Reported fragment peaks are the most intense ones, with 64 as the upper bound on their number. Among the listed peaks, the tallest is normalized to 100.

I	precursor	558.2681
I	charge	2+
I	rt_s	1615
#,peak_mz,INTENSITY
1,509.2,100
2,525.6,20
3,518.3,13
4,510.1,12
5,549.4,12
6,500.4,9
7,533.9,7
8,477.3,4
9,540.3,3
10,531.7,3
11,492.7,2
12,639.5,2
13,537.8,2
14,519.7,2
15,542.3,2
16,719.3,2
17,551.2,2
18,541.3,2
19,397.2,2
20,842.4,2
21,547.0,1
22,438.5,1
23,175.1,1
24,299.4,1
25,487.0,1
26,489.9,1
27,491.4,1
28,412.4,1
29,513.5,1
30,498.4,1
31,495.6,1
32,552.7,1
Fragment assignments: y4 477.3; b3 +[TMT6plex]-S[Phospho]LE 639.5; b2-H3PO4 412.4; b3-H3PO4 541.3; parent-H3PO4++ 509.2; parent-H2O++ 549.4
Possible identities:
1) [TMT6plex]-S[Phospho]LESSQR 0.95
Modifications: a TMT 6/10/11-plex tag on the N-terminus and phosphorylation on S1; Calculated mass: 1114.5223 Da; Explained intensity: 56%; Backbone bonds with an ion: 1 of 6; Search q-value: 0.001; Protein: Disks large-associated protein 1 (Dlgap1, Q9D415); Protein positions: 947-953; Organism: Mus musculus; Observed mass: 1114.522 Da

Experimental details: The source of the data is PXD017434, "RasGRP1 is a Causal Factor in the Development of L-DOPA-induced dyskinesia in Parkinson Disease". The sample was obtained from Mus musculus. The sample: material: striatum; treatment: L-DOPA; extract: phosphopeptide enrichment (Fe-NTA). Peptides were produced with trypsin as the protease. Precursors were fragmented using CID; instrument: Orbitrap Fusion. Fragment masses are of low resolution, good to about 0.5 m/z.